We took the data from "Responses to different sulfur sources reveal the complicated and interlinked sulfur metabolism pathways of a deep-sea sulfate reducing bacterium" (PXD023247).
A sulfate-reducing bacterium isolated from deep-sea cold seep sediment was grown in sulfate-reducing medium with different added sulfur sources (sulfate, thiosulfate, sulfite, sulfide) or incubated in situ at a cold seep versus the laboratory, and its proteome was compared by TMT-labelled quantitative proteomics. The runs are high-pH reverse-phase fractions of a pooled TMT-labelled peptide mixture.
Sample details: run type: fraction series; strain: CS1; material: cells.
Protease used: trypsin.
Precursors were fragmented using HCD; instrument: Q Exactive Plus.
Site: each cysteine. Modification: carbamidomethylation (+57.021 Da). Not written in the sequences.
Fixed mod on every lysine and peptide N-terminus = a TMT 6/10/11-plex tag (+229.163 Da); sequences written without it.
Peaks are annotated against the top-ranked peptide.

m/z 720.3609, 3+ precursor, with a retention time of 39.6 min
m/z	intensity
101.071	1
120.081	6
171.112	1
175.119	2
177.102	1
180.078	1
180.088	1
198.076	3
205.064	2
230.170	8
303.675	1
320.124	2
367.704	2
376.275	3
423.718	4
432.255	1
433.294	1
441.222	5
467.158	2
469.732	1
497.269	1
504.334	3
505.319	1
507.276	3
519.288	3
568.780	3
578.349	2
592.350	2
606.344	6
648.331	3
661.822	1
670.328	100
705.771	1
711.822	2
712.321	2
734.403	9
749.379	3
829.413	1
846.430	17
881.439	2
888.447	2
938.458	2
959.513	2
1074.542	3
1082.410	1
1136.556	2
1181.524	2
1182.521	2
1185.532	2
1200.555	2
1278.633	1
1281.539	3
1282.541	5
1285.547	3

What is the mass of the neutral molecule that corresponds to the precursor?
(m/z − 1.00728) × 3 = 2158.061 Da.

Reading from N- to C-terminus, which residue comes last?
R, arginine.

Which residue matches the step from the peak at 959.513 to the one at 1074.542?
The gap is 115.029, which matches aspartate (D), residue mass 115.027.

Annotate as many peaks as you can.
Imm-Q (101.071), Imm-F (120.081), y1 (175.119), cleaved tag (230.170), int. GFD (320.124), y8²⁺ (423.718), y4 (432.255), int. M(+15.99)GFD (467.158), b3 (507.276), y5 (519.288), a4 (578.349), b4 (606.344), y6 (648.331), b5 (734.403), y7 (749.379), y8 (846.430), b6 (881.439), b7 (938.458), y9 (959.513), y10 (1074.542), b9-CH4SO (1136.556), b9 (1200.555), y12 (1278.633)

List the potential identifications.
YGGVQM(+15.99)GFDLPTESGSLR - confident, 99%

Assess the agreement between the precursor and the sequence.
m/z (calc) = 720.3595; error = +1.9 ppm.